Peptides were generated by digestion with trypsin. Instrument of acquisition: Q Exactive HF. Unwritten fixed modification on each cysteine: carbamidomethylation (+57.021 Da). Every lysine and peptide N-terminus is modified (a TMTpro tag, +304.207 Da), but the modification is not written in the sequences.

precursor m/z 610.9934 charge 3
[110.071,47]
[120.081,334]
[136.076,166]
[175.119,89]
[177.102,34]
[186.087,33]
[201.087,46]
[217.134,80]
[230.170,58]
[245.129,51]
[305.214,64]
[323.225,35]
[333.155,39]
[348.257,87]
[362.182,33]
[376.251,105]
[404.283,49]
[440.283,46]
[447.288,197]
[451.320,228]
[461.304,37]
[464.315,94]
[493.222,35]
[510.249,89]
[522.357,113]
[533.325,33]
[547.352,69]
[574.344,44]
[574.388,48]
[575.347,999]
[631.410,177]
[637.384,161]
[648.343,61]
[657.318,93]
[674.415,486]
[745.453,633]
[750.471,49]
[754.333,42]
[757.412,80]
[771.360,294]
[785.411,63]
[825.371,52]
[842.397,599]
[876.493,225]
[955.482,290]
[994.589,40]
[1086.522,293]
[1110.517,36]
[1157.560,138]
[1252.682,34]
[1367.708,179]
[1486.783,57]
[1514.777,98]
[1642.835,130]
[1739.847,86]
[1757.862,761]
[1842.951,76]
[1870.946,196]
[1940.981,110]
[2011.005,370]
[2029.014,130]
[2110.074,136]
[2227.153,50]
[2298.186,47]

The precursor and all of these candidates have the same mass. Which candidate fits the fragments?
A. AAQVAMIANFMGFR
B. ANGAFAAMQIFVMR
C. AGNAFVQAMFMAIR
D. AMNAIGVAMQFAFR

Final answer: A, AAQVAMIANFMGFR.

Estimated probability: 99%
Assignments: y1 175.119; y4 510.249; y5 657.318; y6 771.360; y7 842.397; y8 955.482; y9 1086.522; y10 1157.560; b1 376.251; b2 447.288; b3 575.347; b4 674.415; b5 745.453; b6 876.493; y3-NH3 362.182; y4-NH3 493.222; y6-NH3 754.333; y7-NH3 825.371; a1 348.257; a3 547.352; internal AN 186.087; internal ANF 333.155; immonium F 120.081; whole tag 305.214